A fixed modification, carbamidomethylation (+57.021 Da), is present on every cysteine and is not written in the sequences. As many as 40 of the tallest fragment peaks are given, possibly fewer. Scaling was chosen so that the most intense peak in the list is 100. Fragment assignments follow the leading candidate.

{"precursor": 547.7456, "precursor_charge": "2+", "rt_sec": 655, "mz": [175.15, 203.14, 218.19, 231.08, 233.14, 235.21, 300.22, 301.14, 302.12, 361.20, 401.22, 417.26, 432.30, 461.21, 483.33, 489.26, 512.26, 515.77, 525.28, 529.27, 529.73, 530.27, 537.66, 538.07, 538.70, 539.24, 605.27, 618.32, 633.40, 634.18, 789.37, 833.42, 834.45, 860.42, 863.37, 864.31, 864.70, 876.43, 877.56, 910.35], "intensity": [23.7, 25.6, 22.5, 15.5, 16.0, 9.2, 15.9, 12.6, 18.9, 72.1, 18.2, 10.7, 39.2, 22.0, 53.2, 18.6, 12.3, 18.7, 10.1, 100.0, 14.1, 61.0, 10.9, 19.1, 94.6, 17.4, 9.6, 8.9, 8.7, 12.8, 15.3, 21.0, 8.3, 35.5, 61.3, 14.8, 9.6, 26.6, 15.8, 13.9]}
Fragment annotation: 538.70 -> precursor-H2O^2+; 860.42 -> y(9); 175.15 -> y(1); 461.21 -> y(4); 833.42 -> b(9); 789.37 -> y(8); 634.18 -> b(7); 235.21 -> b(2); 834.45 -> b(9) 13C
Peptide call: SM(ox)AGDGVQASR
Match probability: 0.98
PTMs: oxidation on M2; Theoretical neutral mass: 1093.4822 Da; Mass error: -5.1 ppm; Intensity explained: 24%; Bonds covered: 5 of 10; Source protein: ShKT domain-containing protein (AB1Y20_022548, A0AB34JHW3); Position in protein: 304-314; Organism: Prymnesium parvum; Neutral mass: 1093.477 Da

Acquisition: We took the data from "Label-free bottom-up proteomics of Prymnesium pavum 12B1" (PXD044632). The sample was prepared from Prymnesium parvum. Conditions of this sample: strain: 12B1; material: lyophilized cell pellet; extract: tryptic peptides (urea/SDS lysate). Digestion: trypsin. Fragment spectra were generated by CID and measured on Orbitrap Fusion. Low-resolution MS/MS; allow 0.5 m/z on fragment masses.